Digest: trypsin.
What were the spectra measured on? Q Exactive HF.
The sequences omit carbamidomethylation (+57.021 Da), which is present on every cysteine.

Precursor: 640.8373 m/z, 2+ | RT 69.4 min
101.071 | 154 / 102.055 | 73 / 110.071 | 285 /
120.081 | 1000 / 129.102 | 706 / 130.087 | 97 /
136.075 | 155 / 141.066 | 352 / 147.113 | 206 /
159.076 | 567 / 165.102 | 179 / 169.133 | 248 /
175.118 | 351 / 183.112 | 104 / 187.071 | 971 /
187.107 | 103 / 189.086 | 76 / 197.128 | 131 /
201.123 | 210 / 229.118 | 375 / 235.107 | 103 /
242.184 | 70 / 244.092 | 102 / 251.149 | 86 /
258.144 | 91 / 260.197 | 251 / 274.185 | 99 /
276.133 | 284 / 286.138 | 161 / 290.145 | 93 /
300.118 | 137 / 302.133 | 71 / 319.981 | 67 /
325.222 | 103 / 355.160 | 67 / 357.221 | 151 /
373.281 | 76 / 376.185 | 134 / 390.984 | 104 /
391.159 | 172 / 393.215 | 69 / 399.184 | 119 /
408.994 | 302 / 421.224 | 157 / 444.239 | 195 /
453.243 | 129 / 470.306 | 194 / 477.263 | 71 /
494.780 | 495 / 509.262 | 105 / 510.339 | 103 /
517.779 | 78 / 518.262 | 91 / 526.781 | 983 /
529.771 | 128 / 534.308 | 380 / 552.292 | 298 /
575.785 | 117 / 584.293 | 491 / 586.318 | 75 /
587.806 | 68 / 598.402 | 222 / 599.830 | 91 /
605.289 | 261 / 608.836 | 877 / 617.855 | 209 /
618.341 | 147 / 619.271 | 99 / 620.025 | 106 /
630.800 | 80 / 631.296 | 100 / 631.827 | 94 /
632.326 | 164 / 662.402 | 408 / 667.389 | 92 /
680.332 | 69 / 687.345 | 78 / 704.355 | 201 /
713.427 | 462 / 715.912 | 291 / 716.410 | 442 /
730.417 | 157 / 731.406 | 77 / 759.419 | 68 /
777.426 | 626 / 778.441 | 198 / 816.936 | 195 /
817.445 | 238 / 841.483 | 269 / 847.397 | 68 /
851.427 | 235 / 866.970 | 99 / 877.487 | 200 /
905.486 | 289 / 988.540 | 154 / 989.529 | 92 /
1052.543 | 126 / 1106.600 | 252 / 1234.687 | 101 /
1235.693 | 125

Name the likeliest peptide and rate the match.
LDFQDKLM[Oxidation]VR (confidence 0.99)

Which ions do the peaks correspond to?
y1 175.12 | y2 274.19 | y3 421.22 | y4 534.31 | y5 662.40 | y6 777.43 | y7 905.49 | y7(2+) 453.24 | y8 1052.54 | y8(2+) 526.78 | y9(2+) 584.29 | b2 229.12 | b3 376.19 | b5 619.27 | y3-64 357.22 | y4-64 470.31 | y5-64 598.40 | y6-64 713.43 | y6-18 759.42 | y7-64 841.48 | y7-18(2+) 444.24 | y8-64(2+) 494.78 | y8-18(2+) 517.78 | y8-17(2+) 518.26 | y9-64(2+) 552.29 | y9-17(2+) 575.79 | a2 201.12 | parent-64(2+) 608.84 | parent-18(2+) 631.83 | parent-17(2+) 632.33 | int DFQ 391.16 | imm. Q 101.07 | imm. F 120.08

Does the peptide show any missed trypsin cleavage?
1, C-terminal to K6.